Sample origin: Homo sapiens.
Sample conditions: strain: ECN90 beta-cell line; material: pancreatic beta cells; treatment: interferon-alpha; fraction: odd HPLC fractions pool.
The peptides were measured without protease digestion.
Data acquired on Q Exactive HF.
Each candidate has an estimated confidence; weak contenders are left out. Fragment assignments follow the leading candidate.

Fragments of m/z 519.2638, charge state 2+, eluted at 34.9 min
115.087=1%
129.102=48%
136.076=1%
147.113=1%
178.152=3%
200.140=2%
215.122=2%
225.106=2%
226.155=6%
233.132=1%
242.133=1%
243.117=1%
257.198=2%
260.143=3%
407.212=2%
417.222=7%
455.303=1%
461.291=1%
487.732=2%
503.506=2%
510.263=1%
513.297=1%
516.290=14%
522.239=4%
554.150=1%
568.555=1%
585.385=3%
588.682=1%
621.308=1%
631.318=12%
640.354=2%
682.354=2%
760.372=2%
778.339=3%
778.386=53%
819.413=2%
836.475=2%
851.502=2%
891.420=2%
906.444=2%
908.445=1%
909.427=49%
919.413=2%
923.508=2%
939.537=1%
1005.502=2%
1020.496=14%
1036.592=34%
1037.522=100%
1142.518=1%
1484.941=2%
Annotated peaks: 242.133 = b2-H2O, 243.117 = b2-NH3, 260.143 = b2, 407.212 = b3, 417.222 = y4, 510.263 = prec-H2O++, 516.290 = y5, 522.239 = b4, 621.308 = b5, 631.318 = y6, 760.372 = y7-H2O, 778.386 = y7, 891.420 = y8-H2O, 909.427 = y8, 1037.522 = prec
Best match: KMFDVGGQR - near certain
Error: +0.6 ppm
Intensity explained: 61%
Cleavages seen: 5 of 8
Neutral mass: 1036.513 Da
Stretches of unproven order: G6-R9